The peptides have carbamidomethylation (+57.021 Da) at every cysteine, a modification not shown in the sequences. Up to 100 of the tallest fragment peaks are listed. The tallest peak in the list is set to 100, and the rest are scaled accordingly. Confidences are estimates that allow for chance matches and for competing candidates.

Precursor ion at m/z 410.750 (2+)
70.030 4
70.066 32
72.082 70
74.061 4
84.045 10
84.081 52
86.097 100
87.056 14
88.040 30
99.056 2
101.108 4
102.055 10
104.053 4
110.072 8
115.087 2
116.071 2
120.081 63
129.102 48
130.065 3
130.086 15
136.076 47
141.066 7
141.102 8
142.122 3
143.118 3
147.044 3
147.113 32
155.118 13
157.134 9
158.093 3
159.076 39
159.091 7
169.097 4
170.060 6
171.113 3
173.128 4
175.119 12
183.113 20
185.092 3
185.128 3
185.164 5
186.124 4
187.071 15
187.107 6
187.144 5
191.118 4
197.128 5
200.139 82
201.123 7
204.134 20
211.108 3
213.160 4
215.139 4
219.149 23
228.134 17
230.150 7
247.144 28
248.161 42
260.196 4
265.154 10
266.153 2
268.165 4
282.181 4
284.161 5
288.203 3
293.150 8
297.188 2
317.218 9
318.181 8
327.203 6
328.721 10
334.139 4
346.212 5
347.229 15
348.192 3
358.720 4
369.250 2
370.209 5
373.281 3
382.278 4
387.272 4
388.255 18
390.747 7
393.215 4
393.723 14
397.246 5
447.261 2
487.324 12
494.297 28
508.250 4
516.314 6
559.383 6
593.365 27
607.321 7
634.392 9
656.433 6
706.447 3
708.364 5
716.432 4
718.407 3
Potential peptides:
1. NLVFVTK [confident, 99%]
Theoretical neutral mass: 819.4854 Da
Backbone bonds with an ion: 6 of 6
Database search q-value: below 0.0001
Source protein: Glycosyl transferase, group 2 family protein (MXAN_4619, Q1D3I6)
Organism: Myxococcus xanthus
Neutral mass: 819.485 Da
What each peak is:
m/z 72.08: immonium V
m/z 74.06: immonium T
m/z 84.08: immonium K-NH3
m/z 86.10: immonium L/I
m/z 87.06: a1
m/z 101.11: immonium K
m/z 120.08: immonium F
m/z 129.10: y1-H2O
m/z 130.09: y1-NH3
m/z 147.11: y1
m/z 173.13: internal VT-CO
m/z 183.11: internal VT-H2O
m/z 185.16: internal LV-CO
m/z 200.14: a2
m/z 201.12: internal VT
m/z 211.11: b2-NH3
m/z 213.16: internal LV
m/z 219.15: internal VF-CO
m/z 228.13: b2
m/z 230.15: y2-H2O
m/z 247.14: internal VF
m/z 248.16: y2
m/z 297.19: y5 2+
m/z 327.20: b3
m/z 346.21: internal VFV
m/z 347.23: y3
m/z 348.19: internal FVT
m/z 447.26: internal VFVT
m/z 494.30: y4
m/z 593.37: y5
m/z 706.45: y6
Probably mixed in: DAFVALGK (2+), giving b2 187.07, y2 204.13, y3 317.22, b3 334.14, y4 388.26, y5 487.32, y6 634.39

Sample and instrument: The sample material stems from Myxococcus xanthus DK 1622. Experimental condition: strain: DK1622 derivative. Digestion was done with trypsin. Run on Q Exactive.